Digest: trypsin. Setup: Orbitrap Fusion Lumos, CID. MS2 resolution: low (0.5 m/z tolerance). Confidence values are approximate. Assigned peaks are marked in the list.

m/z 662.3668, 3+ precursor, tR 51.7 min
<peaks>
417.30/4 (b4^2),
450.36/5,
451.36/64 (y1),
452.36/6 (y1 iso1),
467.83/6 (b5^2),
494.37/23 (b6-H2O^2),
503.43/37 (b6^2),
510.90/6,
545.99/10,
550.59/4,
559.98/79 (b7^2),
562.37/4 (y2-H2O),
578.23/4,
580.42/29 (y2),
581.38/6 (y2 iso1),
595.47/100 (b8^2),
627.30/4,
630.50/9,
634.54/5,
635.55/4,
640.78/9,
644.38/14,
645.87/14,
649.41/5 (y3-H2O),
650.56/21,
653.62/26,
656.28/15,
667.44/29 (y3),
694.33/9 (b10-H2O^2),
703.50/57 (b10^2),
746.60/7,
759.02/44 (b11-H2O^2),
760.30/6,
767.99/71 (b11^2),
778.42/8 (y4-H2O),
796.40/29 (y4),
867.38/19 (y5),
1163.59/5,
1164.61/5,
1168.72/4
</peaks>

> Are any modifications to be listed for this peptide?
Yes, namely a TMTpro tag on the N-terminus and a TMTpro tag on K12.

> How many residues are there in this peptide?
12 amino acid residues.

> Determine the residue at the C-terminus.
Lysine (K)

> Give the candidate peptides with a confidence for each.
#1 (tmtpro)-VHYETALAESEK(tmtpro) (confident, 99%)

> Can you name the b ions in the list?
b4, b5, b6, b7, b8, b10 and b11.